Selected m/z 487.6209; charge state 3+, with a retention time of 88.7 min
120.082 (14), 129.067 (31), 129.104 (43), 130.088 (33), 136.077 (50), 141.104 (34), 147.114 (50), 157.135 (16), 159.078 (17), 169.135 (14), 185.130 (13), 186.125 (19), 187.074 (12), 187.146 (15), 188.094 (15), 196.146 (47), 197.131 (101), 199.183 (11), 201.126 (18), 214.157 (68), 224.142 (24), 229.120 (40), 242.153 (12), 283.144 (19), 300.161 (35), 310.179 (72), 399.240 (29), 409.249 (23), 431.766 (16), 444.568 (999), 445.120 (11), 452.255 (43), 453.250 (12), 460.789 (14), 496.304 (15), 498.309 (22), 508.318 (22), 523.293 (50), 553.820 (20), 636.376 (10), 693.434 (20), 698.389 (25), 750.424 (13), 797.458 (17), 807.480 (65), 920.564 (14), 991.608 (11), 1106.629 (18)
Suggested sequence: QIIDAINK[Carbamidomethyl]VVYK
P(correct): 90%
PTMs: carbamidomethylation on K8
Monoisotopic mass: 1459.8399 Da
Precursor error: +0.7 ppm
Matched intensity: 32%
Protein match: Collagen alpha-3(VI) chain (COL6A3, P12111)
Location: 1701-1712
Precursor neutral mass: 1459.841 Da
Peak annotations: 147.114 = y1 +K, 310.179 = y2 +Y, 409.249 = y3 +V, 508.318 = y4 +V, 693.434 = y5 +K[Carbamidomethyl], 807.480 = y6 +N, 920.564 = y7 +I, 460.789 = y7²⁺, 991.608 = y8 +A, 496.304 = y8²⁺, 1106.629 = y9 +D, 553.820 = y9²⁺, 242.153 = b2 +QI, 129.104 = y1-H2O, 130.088 = y1-NH3, 224.142 = b2-H2O, 452.255 = b4-H2O, 523.293 = b5-H2O, 636.376 = b6-H2O, 750.424 = b7-H2O, 214.157 = a2, 399.240 = internal NK[Carbamidomethyl]V, 498.309 = internal NK[Carbamidomethyl]VV, 136.077 = imm Y

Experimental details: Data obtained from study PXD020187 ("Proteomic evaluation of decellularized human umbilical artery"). The sample was sourced from Homo sapiens. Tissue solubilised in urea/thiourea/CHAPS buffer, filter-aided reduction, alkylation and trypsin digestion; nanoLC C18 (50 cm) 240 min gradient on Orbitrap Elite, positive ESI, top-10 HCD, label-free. Experimental condition: material: umbilical artery; treatment: native (not decellularized). The protease here was trypsin. The data were collected using HCD fragmentation.